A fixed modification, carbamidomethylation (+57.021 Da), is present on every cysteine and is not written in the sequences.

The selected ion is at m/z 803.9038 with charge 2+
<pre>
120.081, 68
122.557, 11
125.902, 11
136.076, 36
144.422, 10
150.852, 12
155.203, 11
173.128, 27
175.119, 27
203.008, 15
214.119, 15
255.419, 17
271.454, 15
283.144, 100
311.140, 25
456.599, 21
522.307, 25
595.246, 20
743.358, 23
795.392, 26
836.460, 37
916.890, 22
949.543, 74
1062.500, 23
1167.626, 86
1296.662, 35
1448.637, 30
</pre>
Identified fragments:
175.119  y1 +R
522.307  y4 +LYA
836.460  y7 +NTV
949.543  y8 +L
1167.626  y10 +SM
1296.662  y11 +E
311.140  b2 +FY
283.144  a2
795.392  prec-NH3++
120.081  immonium F
136.076  immonium Y
Proposed sequence: FYESMLNTVLYAR (confidence 99%)
Mods: none
Mass error: +4.3 ppm
Bonds covered: 6 of 12
Taxon: Homo sapiens
Observed mass: 1605.793 Da

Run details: Sample source (organism): Homo sapiens. Peptide fragmentation: HCD.